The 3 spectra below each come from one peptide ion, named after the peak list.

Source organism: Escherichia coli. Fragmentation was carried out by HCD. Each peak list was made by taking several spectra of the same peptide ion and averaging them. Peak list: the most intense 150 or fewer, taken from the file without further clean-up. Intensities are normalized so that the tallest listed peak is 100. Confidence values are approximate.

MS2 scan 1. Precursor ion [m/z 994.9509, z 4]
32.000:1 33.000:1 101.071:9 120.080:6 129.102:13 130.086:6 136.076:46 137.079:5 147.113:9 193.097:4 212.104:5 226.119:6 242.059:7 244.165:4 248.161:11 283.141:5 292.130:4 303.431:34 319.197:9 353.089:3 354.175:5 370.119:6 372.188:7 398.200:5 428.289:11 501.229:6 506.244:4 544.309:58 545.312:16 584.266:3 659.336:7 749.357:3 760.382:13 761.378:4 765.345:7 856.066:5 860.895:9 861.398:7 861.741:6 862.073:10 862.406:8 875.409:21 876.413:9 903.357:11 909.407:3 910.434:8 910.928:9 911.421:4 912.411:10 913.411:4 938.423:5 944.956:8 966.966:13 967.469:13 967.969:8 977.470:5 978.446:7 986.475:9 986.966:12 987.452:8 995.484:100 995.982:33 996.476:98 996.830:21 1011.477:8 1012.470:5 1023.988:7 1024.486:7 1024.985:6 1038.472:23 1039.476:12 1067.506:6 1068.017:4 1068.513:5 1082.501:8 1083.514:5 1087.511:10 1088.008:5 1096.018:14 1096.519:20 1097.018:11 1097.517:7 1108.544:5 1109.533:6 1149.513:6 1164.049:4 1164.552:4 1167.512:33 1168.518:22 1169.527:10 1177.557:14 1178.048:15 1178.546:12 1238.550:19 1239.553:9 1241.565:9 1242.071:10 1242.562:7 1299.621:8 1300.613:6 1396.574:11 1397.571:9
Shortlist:
  DGKAETYFVALDDTGHVINSGYQTC(cam)AEYDTDPQAPK (prob. 0.90)
Order taken from the database: D1-A4, T6-Y7, L11-H16, T24-A34
Fragment annotation: [(101.07, "immonium Q"), (120.08, "immonium F"), (129.10, "y1-H2O"), (130.09, "y1-NH3"), (136.08, "immonium Y"), (137.08, "immonium Y+i"), (147.11, "y1"), (244.17, "y2"), (283.14, "b3-H2O"), (354.18, "b4-H2O"), (372.19, "b4"), (501.23, "b5"), (506.24, "b9²⁺"), (584.27, "b6-H2O"), (765.35, "b7"), (860.90, "b16²⁺"), (861.40, "b16²⁺+i"), (910.43, "b17²⁺"), (910.93, "b17²⁺+i"), (911.42, "b17²⁺+2i"), (912.41, "b8"), (913.41, "b8+i"), (966.97, "b18²⁺"), (967.47, "b18²⁺+i"), (967.97, "b18²⁺+2i"), (1011.48, "b9"), (1012.47, "b9+i"), (1023.99, "b19²⁺"), (1024.49, "b19²⁺+i"), (1024.99, "b19²⁺+2i"), (1067.51, "b20²⁺"), (1068.02, "b20²⁺+i"), (1068.51, "b20²⁺+2i"), (1082.50, "b10"), (1083.51, "b10+i"), (1087.51, "b21-NH3²⁺"), (1088.01, "b21-NH3²⁺+i"), (1096.02, "b21²⁺"), (1096.52, "b21²⁺+i"), (1097.02, "b21²⁺+2i"), (1097.52, "b21²⁺+3i"), (1177.56, "b22²⁺"), (1178.05, "b22²⁺+i"), (1178.55, "b22²⁺+2i"), (1241.57, "b23²⁺"), (1242.07, "b23²⁺+i"), (1242.56, "b23²⁺+2i")]

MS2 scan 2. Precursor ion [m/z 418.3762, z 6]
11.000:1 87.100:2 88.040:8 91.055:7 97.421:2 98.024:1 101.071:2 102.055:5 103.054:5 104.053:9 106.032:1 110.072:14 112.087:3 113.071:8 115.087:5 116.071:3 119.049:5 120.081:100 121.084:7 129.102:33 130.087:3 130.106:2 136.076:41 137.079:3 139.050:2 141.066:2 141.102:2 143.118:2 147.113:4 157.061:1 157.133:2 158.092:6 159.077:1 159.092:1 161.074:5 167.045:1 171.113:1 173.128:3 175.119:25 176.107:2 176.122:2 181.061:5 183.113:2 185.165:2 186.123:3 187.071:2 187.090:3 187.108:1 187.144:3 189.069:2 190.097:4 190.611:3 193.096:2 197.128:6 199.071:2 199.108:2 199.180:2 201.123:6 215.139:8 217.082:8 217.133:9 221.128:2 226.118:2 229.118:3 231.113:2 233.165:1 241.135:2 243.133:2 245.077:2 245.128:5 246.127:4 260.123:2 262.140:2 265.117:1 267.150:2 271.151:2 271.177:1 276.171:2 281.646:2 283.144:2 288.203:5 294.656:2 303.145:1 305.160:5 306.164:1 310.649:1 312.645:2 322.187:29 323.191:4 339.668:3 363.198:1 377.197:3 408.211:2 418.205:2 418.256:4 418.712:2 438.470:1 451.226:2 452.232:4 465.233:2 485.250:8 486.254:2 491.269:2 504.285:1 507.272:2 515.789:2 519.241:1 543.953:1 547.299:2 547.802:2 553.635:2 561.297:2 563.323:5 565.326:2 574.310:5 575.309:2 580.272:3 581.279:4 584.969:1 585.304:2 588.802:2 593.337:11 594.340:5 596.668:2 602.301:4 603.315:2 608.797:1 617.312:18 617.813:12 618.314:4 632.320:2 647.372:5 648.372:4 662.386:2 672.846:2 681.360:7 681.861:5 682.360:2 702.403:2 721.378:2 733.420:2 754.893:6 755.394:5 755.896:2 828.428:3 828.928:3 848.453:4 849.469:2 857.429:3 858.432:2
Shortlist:
  DEGGRHTPFFKGYRPQFYFR (prob. 0.99)
Order taken from the database: D1-E2, G3-T7, P15-Q16
Fragment annotation: [(88.04, "a1"), (101.07, "immonium Q"), (102.06, "immonium E"), (110.07, "immonium H"), (112.09, "immonium R-NH3"), (120.08, "immonium F"), (121.08, "immonium F+i"), (136.08, "immonium Y"), (137.08, "immonium Y+i"), (158.09, "y1-NH3"), (159.08, "internal EG-CO"), (159.09, "y1-NH3+i"), (171.11, "internal TP-CO"), (175.12, "y1"), (176.12, "y1+i"), (186.12, "internal KG"), (187.07, "internal EG"), (199.11, "internal TP"), (217.08, "a2"), (217.13, "internal PF-CO"), (226.12, "internal PQ"), (245.08, "b2"), (245.13, "internal PF"), (271.15, "internal GGR"), (276.17, "internal FK"), (305.16, "y2-NH3"), (306.16, "y2-NH3+i"), (322.19, "y2"), (323.19, "y2+i"), (377.20, "internal GYR"), (408.21, "internal GGRH"), (452.23, "internal GRHT"), (485.25, "y3"), (486.25, "y3+i"), (507.27, "y7²⁺"), (584.97, "y13³⁺"), (585.30, "y13³⁺+i"), (588.80, "y8²⁺"), (608.80, "y9-NH3²⁺"), (617.31, "y9²⁺"), (617.81, "y9²⁺+i"), (618.31, "y9²⁺+2i"), (632.32, "y4"), (672.85, "y10-NH3²⁺"), (681.36, "y10²⁺"), (681.86, "y10²⁺+i"), (682.36, "y10²⁺+2i"), (754.89, "y11²⁺"), (755.39, "y11²⁺+i"), (755.90, "y11²⁺+2i"), (828.43, "y12²⁺"), (828.93, "y12²⁺+i"), (857.43, "y6"), (858.43, "y6+i")]

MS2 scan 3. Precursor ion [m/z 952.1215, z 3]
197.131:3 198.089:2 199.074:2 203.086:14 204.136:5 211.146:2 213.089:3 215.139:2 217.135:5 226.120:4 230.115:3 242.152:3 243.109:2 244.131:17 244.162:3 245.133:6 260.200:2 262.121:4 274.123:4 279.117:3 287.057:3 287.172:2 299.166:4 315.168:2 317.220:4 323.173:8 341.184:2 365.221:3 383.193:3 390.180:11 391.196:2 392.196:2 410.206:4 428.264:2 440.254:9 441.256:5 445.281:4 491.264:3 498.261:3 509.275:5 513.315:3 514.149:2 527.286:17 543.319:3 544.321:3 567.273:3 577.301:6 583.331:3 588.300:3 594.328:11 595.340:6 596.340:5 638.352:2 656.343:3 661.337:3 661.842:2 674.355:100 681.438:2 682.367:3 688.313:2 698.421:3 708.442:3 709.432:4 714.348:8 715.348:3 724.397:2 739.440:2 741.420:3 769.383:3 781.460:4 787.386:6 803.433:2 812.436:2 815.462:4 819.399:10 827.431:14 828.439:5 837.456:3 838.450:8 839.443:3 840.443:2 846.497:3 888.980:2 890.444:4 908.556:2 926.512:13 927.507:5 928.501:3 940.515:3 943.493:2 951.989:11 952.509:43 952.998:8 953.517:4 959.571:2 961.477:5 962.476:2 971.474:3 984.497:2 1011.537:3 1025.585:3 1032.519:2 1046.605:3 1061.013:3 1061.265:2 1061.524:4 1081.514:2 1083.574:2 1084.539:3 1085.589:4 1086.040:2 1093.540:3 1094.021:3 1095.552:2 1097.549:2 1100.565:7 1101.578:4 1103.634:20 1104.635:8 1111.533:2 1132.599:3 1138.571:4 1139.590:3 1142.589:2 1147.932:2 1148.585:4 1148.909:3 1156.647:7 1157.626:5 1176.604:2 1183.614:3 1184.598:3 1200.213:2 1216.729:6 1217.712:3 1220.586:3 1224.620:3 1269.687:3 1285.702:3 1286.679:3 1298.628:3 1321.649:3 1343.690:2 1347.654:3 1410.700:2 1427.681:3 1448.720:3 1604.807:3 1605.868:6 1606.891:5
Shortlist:
  ATVIRAEGQPDAAM(ox)EDGDALIFMNFR (prob. 0.90)
Protein: 2,3-bisphosphoglycerate-independent phosphoglycerate mutase (gpmI, P37689); Order taken from the database: A1-E7, G8-Q9, P10-D11, A12-M14, G17-D18, M23-R26
Fragment annotation: [(244.16, "a3"), (567.27, "y4"), (595.34, "b6-NH3"), (596.34, "b6-NH3+i"), (714.35, "y5"), (715.35, "y5+i"), (724.40, "b7-NH3"), (741.42, "b7"), (827.43, "y6"), (828.44, "y6+i"), (926.51, "b9"), (927.51, "b9+i"), (928.50, "b9+2i"), (940.52, "y7"), (1011.54, "y8"), (1138.57, "b11"), (1139.59, "b11+i"), (1183.61, "y10"), (1184.60, "y10+i"), (1298.63, "y11"), (1410.70, "b14-NH3"), (1427.68, "b14")]